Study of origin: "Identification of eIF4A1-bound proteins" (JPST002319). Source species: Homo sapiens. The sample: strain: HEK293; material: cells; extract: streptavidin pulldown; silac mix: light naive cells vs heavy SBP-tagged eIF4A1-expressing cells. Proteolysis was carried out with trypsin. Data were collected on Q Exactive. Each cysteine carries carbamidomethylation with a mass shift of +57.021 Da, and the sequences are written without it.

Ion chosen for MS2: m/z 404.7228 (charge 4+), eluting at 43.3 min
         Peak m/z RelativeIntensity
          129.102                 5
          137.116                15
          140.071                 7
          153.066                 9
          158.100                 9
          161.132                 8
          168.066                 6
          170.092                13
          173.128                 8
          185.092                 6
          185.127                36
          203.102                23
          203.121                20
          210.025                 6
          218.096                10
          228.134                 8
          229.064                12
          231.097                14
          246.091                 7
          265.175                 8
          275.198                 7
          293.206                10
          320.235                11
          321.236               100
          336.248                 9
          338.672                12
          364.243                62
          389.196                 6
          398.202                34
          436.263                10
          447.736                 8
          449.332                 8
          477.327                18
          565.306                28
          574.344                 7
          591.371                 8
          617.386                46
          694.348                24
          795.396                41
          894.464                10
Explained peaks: y1 at 185.127, internal-TE-CO at 203.102, internal-NM-CO at 218.096, internal-IN at 228.134, internal-TE at 231.097, internal-NM at 246.091, b3-H2O at 275.198, b3 at 293.206, y2 at 321.236, a4 at 336.248, y5-H2O 2+ at 338.672, b4 at 364.243, y6-H2O 2+ at 389.196, y6 2+ at 398.202, y3 at 436.263, y7 2+ at 447.736, a5 at 449.332, b5 at 477.327, y4 at 565.306, b6-NH3 at 574.344, b6 at 591.371, y5 at 694.348, y6 at 795.396, y7 at 894.464
Top candidate: K(+8)GVAINMVTEEDK(+8)R(+10) (confidence 0.99)
Mods: a heavy SILAC label on K1, a heavy SILAC label on K13 and a heavy SILAC label on R14
Elemental formula: C48[13C]18H116N12[15N]8O23S
Precursor mass error: +0.7 ppm
Intensity explained: 73%
Bond coverage: 11 of 13
From protein: Eukaryotic initiation factor 4A-I (EIF4A1, P60842)
Location: 369-382
Measured neutral mass: 1614.862 Da
Stretches of unproven order: K1-V3